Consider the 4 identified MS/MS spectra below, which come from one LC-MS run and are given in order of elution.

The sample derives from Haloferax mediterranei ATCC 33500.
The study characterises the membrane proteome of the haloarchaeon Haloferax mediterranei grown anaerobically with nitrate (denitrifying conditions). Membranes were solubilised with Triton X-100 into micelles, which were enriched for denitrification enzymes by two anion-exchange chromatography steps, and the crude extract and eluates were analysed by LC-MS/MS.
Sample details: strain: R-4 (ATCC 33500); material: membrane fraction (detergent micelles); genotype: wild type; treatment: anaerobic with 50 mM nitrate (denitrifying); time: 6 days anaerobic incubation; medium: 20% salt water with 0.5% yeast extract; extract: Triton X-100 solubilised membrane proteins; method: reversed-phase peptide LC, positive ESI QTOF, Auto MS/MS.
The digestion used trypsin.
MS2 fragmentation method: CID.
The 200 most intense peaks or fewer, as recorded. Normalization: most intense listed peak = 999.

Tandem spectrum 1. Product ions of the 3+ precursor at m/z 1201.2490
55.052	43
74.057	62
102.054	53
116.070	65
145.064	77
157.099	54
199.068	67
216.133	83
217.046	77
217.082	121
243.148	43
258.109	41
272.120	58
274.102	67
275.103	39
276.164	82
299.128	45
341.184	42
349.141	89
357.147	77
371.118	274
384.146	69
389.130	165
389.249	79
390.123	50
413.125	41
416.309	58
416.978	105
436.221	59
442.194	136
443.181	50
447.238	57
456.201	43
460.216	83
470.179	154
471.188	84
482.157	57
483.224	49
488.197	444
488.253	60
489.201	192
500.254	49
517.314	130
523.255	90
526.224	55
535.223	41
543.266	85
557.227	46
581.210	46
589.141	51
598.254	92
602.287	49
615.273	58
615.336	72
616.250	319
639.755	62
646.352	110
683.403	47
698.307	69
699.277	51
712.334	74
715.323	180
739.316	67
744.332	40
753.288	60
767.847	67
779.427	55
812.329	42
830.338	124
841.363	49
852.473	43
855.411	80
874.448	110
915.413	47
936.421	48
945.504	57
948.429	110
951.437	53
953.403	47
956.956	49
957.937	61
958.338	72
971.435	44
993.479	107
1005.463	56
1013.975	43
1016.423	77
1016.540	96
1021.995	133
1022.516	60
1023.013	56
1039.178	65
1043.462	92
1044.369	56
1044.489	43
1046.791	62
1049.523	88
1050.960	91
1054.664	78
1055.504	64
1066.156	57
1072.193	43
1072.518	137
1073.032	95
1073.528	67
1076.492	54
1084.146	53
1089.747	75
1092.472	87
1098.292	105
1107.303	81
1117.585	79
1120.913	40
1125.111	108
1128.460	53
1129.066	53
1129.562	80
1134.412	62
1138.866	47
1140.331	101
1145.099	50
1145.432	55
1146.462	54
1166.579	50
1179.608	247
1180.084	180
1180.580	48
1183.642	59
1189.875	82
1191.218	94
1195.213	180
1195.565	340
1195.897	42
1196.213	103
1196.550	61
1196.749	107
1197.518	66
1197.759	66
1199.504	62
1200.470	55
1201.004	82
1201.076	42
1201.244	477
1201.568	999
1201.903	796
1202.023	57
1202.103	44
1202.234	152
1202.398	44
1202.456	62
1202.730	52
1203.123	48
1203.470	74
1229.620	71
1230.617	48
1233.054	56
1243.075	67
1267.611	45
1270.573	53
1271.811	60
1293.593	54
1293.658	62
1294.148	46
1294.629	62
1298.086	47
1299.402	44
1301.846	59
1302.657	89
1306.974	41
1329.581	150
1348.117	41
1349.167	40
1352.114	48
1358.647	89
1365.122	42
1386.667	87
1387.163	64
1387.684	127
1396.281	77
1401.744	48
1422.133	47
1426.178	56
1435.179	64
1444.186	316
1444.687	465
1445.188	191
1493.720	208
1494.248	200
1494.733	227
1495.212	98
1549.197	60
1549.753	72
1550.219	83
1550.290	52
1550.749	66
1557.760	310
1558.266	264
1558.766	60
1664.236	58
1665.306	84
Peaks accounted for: 276.164 -> y2+, 389.249 -> y3+, 517.314 -> y4+, 646.352 -> y5+, 874.448 -> y7+, 945.504 -> y8+, 1016.540 -> y9+, 1117.585 -> y10+, 1302.657 -> y12+, 1401.744 -> y13+, 993.479 -> y18++, 1021.995 -> y19++, 1072.518 -> y20++, 1129.066 -> y21++, 1179.608 -> y22++, 1293.658 -> y24++, 1386.667 -> y26++, 1444.186 -> y27++, 1493.720 -> y28++, 1557.760 -> y29++, 274.102 -> b3+, 389.130 -> b4+, 488.197 -> b5+, 616.250 -> b6+, 715.323 -> b7+, 830.338 -> b8+, 1016.423 -> b10+, 1043.462 -> b20++, 1243.075 -> b24++, 1293.593 -> b25++, 1422.133 -> b28++, 500.254 -> y9-NH3++, 1349.167 -> y25-H2O++, 1435.179 -> y27-H2O++, 371.118 -> b4-H2O+, 470.179 -> b5-H2O+, 598.254 -> b6-H2O+, 698.307 -> b7-NH3+, 812.329 -> b8-H2O+, 1092.472 -> b21-NH3++, 1195.213 -> prec-H2O+++, 1195.565 -> prec-NH3+++, 217.082 -> internal-DT, 258.109 -> internal-EQ, 102.054 -> imm. E, 489.201 -> b5+ M+1, 1129.562 -> y21++ M+1, 1195.897 -> prec-NH3+++ M+1, 1387.163 -> y26++ M+1, 1444.687 -> y27++ M+1, 1445.188 -> y27++ M+2, 1558.266 -> y29++ M+1, 1558.766 -> y29++ M+2
Proposed peptide: GDTDVQVDGEEVTLTGPDKEDVGQTAADIEQLTR (confidence 99%)
Mods: none
Molecular formula: C148H241N41O63
From protein: Large ribosomal subunit protein uL6 (rplF, I3R7P3)
Protein's organism: Haloferax mediterranei

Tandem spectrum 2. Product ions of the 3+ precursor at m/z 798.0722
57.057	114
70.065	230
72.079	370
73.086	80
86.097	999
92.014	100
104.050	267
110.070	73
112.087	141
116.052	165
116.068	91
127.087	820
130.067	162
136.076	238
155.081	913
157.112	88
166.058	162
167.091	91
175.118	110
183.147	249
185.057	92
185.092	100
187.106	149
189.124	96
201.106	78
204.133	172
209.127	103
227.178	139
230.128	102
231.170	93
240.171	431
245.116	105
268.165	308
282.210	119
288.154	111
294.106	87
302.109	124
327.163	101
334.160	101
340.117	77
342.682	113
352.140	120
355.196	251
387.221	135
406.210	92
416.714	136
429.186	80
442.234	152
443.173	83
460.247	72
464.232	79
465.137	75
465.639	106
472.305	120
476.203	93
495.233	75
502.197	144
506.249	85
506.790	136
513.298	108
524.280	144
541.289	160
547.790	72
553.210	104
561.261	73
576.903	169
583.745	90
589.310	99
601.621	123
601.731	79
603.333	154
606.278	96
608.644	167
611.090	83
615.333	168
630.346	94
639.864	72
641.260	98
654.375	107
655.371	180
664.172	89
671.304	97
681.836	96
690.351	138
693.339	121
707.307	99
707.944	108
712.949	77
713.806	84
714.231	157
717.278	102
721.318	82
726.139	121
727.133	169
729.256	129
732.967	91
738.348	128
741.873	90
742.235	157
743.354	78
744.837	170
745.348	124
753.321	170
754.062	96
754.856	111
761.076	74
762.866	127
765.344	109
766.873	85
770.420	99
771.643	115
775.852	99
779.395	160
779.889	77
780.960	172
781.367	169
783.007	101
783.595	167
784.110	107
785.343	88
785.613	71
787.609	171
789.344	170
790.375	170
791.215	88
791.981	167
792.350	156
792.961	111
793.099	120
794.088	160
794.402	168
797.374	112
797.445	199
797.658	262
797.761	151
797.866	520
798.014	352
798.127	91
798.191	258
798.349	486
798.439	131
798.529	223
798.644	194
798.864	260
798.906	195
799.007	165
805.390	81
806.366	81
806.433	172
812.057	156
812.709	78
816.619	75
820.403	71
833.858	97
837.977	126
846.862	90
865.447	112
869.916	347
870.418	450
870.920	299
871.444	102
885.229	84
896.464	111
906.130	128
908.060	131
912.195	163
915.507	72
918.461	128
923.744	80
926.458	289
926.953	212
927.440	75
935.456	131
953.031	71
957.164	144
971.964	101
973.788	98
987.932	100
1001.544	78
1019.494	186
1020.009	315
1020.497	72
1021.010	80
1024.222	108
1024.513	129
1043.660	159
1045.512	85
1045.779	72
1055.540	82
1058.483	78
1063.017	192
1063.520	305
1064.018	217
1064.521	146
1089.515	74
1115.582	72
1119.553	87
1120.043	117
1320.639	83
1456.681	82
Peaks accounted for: 175.118 -> y1+, 805.390 -> y7+, 918.461 -> y8+, 869.916 -> y15++, 926.458 -> y16++, 1019.494 -> y18++, 1063.017 -> y19++, 1119.553 -> y20++, 155.081 -> b2+, 268.165 -> b3+, 355.196 -> b4+, 442.234 -> b5+, 541.289 -> b6+, 654.375 -> b7+, 794.402 -> b15++, 127.087 -> a2+, 240.171 -> a3+, 513.298 -> a6+, 288.154 -> internal-ISS, 387.221 -> internal-ISSV, 70.065 -> imm. P, 72.079 -> imm. V, 86.097 -> imm. L/I, 110.070 -> imm. H, 112.087 -> imm. R-NH3, 136.076 -> imm. Y, 870.418 -> y15++ M+1, 870.920 -> y15++ M+2, 926.953 -> y16++ M+1, 1063.520 -> y19++ M+1, 1064.018 -> y19++ M+2, 1064.521 -> y19++ M+3
Proposed peptide: GPISSVIPWAVHDDLPTYGPDR (confidence 90%)
Mods: none
Molecular formula: C109H162N28O33

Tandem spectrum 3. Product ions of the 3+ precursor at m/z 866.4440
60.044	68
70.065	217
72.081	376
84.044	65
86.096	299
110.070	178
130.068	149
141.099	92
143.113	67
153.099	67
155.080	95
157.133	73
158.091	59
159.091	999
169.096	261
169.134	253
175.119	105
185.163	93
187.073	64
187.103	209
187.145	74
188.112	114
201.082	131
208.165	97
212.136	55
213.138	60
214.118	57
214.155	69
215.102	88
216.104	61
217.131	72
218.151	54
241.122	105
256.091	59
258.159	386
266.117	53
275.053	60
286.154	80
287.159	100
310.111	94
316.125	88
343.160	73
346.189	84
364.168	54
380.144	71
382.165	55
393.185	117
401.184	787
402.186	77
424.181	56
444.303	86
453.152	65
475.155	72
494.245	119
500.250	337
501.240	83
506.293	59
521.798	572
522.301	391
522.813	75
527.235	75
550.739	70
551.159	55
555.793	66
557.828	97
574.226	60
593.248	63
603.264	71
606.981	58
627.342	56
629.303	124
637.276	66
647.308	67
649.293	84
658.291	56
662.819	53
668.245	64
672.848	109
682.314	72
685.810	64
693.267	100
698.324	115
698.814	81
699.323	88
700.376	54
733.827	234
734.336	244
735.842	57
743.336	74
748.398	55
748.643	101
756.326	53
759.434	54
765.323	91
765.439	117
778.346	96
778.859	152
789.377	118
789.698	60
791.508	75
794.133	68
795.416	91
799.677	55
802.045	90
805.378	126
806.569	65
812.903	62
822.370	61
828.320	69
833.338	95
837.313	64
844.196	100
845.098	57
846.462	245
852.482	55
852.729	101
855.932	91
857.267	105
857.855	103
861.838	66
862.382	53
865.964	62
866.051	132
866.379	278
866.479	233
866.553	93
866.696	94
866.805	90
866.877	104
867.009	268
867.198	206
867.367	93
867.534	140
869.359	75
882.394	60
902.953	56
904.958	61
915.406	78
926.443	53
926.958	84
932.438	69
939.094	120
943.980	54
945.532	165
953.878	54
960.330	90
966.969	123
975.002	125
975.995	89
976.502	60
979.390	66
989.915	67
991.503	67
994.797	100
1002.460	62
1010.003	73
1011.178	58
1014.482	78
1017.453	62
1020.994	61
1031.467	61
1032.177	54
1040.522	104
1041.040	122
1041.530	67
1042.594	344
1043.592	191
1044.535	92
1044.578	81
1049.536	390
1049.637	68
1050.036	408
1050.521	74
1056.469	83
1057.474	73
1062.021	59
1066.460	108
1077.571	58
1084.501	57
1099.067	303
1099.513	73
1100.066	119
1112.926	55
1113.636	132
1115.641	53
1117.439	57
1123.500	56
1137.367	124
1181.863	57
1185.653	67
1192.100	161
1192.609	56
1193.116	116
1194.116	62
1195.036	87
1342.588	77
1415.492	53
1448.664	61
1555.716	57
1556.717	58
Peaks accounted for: 218.151 -> y2+, 759.434 -> y6+, 846.462 -> y7+, 945.532 -> y8+, 1042.594 -> y9+, 521.798 -> y9++, 1113.636 -> y10+, 1049.536 -> y19++, 1099.067 -> y20++, 1192.100 -> y21++, 215.102 -> b2+, 401.184 -> b3+, 500.250 -> b4+, 647.308 -> b5+, 1555.716 -> b14+, 778.346 -> b14++, 1040.522 -> y19-H2O++, 1041.040 -> y19-NH3++, 629.303 -> b5-H2O+, 1123.500 -> b9-NH3+, 698.324 -> b12-H2O++, 698.814 -> b12-NH3++, 733.827 -> b13-H2O++, 734.336 -> b13-NH3++, 169.096 -> internal-AP, 258.159 -> internal-VW-CO, 286.154 -> internal-VW, 60.044 -> imm. S, 70.065 -> imm. P, 72.081 -> imm. V, 84.044 -> imm. E-H2O, 86.096 -> imm. L/I, 110.070 -> imm. H, 159.091 -> imm. W, 402.186 -> b3+ M+1, 522.301 -> y9++ M+1, 1043.592 -> y9+ M+1, 1050.036 -> y19++ M+1, 1192.609 -> y21++ M+1, 1193.116 -> y21++ M+2, 1556.717 -> b14+ M+1
Proposed peptide: DVWVFVEQHDGTAAPVSWELLAK (confidence 90%)
Mods: none
Molecular formula: C121H177N29O35
From protein: Electron transfer flavoprotein alpha subunit (fixB, I3R5W2)
Protein's organism: Haloferax mediterranei

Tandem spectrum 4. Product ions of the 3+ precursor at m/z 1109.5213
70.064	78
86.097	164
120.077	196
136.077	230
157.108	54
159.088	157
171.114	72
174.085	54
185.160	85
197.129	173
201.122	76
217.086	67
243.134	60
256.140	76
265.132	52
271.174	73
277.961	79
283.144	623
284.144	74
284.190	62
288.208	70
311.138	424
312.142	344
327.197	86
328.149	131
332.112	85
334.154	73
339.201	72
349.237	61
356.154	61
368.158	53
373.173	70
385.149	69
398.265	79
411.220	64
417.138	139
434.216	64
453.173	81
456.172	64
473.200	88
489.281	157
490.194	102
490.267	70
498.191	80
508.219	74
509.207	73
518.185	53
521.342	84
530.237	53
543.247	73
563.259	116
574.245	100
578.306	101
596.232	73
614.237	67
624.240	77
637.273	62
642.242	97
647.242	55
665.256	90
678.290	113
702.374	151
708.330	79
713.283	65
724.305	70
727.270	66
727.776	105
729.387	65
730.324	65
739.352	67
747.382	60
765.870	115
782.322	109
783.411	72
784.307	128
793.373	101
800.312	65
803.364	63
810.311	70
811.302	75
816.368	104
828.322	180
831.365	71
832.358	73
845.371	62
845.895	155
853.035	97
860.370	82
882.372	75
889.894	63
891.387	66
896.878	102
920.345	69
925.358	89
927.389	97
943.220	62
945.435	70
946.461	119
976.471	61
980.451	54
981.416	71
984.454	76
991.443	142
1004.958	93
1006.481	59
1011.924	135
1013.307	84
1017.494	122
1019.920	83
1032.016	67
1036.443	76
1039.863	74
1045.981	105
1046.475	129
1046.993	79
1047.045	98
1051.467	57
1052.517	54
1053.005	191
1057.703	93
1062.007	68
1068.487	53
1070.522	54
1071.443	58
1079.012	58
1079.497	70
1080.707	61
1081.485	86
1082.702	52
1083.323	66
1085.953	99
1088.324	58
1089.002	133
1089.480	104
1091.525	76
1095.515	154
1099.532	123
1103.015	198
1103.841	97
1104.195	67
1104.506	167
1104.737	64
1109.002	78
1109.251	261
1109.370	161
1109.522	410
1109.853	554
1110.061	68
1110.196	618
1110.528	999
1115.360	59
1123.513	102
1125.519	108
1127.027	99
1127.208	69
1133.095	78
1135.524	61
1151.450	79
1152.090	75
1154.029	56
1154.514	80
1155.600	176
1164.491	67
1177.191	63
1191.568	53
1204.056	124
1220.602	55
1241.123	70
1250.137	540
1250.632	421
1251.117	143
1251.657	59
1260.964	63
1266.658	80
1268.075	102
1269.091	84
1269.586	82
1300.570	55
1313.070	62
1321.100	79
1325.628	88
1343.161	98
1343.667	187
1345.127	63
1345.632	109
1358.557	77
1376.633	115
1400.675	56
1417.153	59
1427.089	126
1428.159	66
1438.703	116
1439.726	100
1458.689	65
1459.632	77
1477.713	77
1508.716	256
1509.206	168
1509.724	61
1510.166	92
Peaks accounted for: 288.208 -> y2+, 702.374 -> y6+, 1155.600 -> y10+, 578.306 -> y10++, 1017.494 -> y17++, 1045.981 -> y18++, 1152.090 -> y20++, 1250.137 -> y22++, 1343.161 -> y23++, 1400.675 -> y24++, 1508.716 -> y26++, 311.138 -> b2+, 642.242 -> b5+, 828.322 -> b6+, 925.358 -> b7+, 1123.513 -> b9+, 1191.568 -> b20++, 157.108 -> y1-H2O+, 271.174 -> y2-NH3+, 1241.123 -> y22-H2O++, 509.207 -> b4-H2O+, 624.240 -> b5-H2O+, 810.311 -> b6-H2O+, 984.454 -> b17-H2O++, 283.144 -> a2+, 1095.515 -> a9+, 1103.841 -> prec-NH3+++, 1109.522 -> prec+++, 339.201 -> internal-PIQ, 417.138 -> internal-DDW, 518.185 -> internal-TDDW, 70.064 -> imm. P, 86.097 -> imm. L/I, 136.077 -> imm. Y, 1046.475 -> y18++ M+1, 1109.853 -> prec+++ M+1, 1110.196 -> prec+++ M+2, 1110.528 -> prec+++ M+3, 1250.632 -> y22++ M+1, 1343.667 -> y23++ M+1, 1509.206 -> y26++ M+1
Proposed peptide: FYTDDWPVVIGDIDHDPWPIQDVDAEIR (confidence 90%)
Mods: none
Molecular formula: C153H216N36O48
From protein: DUF2071 domain-containing protein (HFX_0955, I3R364)
Protein's organism: Haloferax mediterranei